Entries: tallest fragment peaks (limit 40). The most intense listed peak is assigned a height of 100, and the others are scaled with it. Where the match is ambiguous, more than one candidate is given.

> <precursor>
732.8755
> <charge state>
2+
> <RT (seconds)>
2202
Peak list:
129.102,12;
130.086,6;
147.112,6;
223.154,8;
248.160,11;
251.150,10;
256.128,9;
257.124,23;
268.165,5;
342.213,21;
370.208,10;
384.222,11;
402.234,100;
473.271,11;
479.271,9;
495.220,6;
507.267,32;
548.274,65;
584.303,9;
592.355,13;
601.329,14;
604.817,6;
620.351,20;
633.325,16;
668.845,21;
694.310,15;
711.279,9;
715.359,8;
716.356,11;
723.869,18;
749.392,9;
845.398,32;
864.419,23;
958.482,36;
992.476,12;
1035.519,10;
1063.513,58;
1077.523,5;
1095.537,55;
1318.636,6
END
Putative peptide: GAAGIHIEDQAPGTK
Reliability: high, 99%
Lower-ranked matches: none
Modified residues: none | Monoisotopic mass: 1463.7369 Da | Mass error: -0.3 ppm | Explained intensity: 95% | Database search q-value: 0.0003 | From protein: Isocitrate lyase (ICL1, Q9P8Q7) | Location: 194-208 | Order not fixed by the main ion series: G1-A2, P12-G13
Peak labels:
129.102 y1-H2O+
130.086 y1-NH3+
147.112 y1+
223.154 int IH-CO
248.160 y2+
251.150 int IH
256.128 int PGT
257.124 b4+
342.213 a5+
370.208 b5+
384.222 y4-H2O+
402.234 y4+
473.271 y5+
479.271 a6+
495.220 int HIED
507.267 b6+
548.274 y10++
584.303 y6-NH3+
592.355 a7+
601.329 y6+
604.817 y11++
620.351 b7+
633.325 y12++
668.845 y13++
716.356 y7+
723.869 prec-H2O++
749.392 b8+
845.398 y8+
864.419 b9+
958.482 y9+
992.476 b10+
1035.519 a11+
1063.513 b11+
1077.523 y10-H2O+
1095.537 y10+
1318.636 b14+

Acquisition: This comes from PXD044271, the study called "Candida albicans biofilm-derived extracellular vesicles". Sample origin: Candida albicans. Biofilm EVs (20 µg protein) lysed in SDS with sonication, TCA precipitated, SP3 bead cleanup, DTT/IAA, Trypsin/Lys-C digestion; nanoLC (PepMap C18) coupled to Q Exactive, data-dependent MS/MS, Mascot search against Swiss-Prot Fungi. Recorded for this sample: strain: SC5314; material: biofilm-derived extracellular vesicles; medium: RPMI 1640 with HEPES; time: 48 h biofilm growth. Cleavage enzyme: trypsin. For these measurements the instrument was Q Exactive HF.